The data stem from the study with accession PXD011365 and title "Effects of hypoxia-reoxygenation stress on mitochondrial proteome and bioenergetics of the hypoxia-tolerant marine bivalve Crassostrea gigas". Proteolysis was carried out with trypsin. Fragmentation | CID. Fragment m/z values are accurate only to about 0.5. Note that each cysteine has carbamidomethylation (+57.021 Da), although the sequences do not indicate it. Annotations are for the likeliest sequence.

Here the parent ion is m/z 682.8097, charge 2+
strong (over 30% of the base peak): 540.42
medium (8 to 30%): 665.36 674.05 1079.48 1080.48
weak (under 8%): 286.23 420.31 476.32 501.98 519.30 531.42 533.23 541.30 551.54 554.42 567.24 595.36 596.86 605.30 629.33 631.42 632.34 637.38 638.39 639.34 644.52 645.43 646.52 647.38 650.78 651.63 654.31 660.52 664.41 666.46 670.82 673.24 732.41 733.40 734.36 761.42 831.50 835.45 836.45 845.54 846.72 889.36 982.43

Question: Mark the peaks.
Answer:
286.23: b(3)
531.42: y(8)-H2O^2
540.42: y(8)^2
596.86: y(9)^2
605.30: y(4)
674.05: precursor-H2O^2
732.41: a(7)
835.45: y(6)
836.45: y(6)+i
1079.48: y(8)
1080.48: y(8)+i

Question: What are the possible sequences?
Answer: DGLPFTEEWDR
Certainty: 99%
Lower-ranked matches: none found

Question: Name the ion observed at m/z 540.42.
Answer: The annotation at m/z 540.42 is y(8)^2, which stands for the last 8 residues (PFTEEWDR), charge 2+.

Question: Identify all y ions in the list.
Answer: y4, y6, y8 and y9.

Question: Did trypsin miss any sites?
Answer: No site was missed.